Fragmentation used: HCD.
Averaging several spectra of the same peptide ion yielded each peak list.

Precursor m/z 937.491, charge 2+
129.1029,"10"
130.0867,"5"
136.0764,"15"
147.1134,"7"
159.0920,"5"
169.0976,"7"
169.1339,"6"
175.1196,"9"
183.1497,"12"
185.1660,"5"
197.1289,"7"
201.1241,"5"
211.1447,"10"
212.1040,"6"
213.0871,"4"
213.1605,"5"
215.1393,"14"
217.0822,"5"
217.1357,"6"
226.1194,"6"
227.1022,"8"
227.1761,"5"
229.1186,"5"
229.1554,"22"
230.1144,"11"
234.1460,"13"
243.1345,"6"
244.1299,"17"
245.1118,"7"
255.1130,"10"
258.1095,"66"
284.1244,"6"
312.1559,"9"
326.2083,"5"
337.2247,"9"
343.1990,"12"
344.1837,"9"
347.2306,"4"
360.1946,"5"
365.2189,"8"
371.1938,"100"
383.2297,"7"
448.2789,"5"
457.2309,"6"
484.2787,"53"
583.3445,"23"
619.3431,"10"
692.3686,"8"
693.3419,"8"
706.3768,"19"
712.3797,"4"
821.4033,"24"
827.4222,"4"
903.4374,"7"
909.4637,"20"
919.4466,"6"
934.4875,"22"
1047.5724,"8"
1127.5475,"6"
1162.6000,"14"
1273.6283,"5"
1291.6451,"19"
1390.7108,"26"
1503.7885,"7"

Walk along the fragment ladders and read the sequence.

Precursor record: m/z 937.491 | charge 2+ | neutral mass 1872.967 Da.

y ions: C-terminus first, starting mass water plus a proton (19.018):
y1 147.1134: +128.0956 = K
y2 234.1460: +87.0326 = S
y3 347.2306: +113.0846 = L/I
y4 448.2789: +101.0483 = T
y6 619.3431: +171.0642 = a gap that may be G + N (this step gives no order)
y7 706.3768: +87.0337 = S
y8 821.4033: +115.0265 = D
y9 934.4875: +113.0842 = L/I
y10 1047.5724: +113.0849 = L/I
y11 1162.6000: +115.0276 = D
y12 1291.6451: +129.0451 = E
y13 1390.7108: +99.0657 = V
y14 1503.7885: +113.0777 = L/I
Going from the last y ion to the whole peptide (MH+): 370.19 = an unresolved gap

b series, read from the N-terminus, beginning at a proton (1.007):
b2 258.1095: +257.1022 = a gap that may be A + W, or E + Q (this step gives no order)
b3 371.1938: +113.0843 = L/I
b4 484.2787: +113.0849 = L/I
b5 583.3445: +99.0658 = V
b7 827.4222: +244.0777 = a gap that may be D + E, or M(+15.99) + P (this step gives no order)

The steps fix <257.1022>LLVEDLLDS<171.0642>TLSK, where a mass stands for residues that they leave open. Mass does not tell L from I, so L stands for either.

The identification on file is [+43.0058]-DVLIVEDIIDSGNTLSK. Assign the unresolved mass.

- [+43.0058]-DV: calculated 257.101, observed 257.1022
- GN: calculated 171.064, observed 171.0642
Peptide mass: 1872.968 Da (calculated).

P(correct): 0.99
Matched peaks: 129.1029 y_1-H2O, 130.0867 y_1-NH3, 147.1134 y_1, 185.1660 VL-CO internal, 197.1289 TL-H2O internal, 201.1241 LS internal, 213.1605 VL internal, 215.1393 TL internal, 227.1761 LI internal, 229.1186 VE internal, 230.1144 a_2, 234.1460 y_2, 258.1095 b_2, 343.1990 a_3, 347.2306 y_3, 371.1938 b_3, 448.2789 y_4, 457.2309 IVED internal, 484.2787 b_4, 583.3445 b_5, 619.3431 y_6, 706.3768 y_7, 821.4033 y_8, 827.4222 b_7, 934.4875 y_9, 1047.5724 y_10, 1162.6000 y_11, 1273.6283 y_12-H2O, 1291.6451 y_12, 1390.7108 y_13, 1503.7885 y_14